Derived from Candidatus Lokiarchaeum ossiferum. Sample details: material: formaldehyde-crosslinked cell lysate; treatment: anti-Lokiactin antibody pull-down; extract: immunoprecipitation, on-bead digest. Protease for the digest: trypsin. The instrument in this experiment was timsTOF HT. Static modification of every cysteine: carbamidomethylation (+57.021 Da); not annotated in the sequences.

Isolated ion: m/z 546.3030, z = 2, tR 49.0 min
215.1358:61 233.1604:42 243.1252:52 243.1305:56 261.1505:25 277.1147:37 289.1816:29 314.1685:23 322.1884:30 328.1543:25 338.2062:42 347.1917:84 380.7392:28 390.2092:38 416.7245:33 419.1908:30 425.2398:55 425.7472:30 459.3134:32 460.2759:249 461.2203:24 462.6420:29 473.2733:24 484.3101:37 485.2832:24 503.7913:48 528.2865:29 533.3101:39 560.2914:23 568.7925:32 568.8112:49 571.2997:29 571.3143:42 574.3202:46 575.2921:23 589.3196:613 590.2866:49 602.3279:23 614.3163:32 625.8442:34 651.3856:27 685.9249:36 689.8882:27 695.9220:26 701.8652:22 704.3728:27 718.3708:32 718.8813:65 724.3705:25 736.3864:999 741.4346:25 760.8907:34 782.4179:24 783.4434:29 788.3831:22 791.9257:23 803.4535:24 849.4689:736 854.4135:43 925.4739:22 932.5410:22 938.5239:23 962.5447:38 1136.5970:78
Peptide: EILFELAEK (99%)
Theoretical neutral mass: 1090.5910 Da
Intensity explained: 67%
Bond coverage: 6 of 8
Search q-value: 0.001
Residues the ladder does not order: A7-K9
Ions assigned:
mz,ion
215.14,a(2)
243.13,b(2)
314.17,internal ELA
338.21,b(3)-H2O
347.19,y(3)
416.72,y(7)-NH3^2
425.24,y(7)^2
460.28,y(4)
473.27,y(8)-NH3^2
571.31,y(5)-H2O
589.32,y(5)
614.32,b(5)-H2O
718.37,y(6)-H2O
736.39,y(6)
849.47,y(7)
962.54,y(8)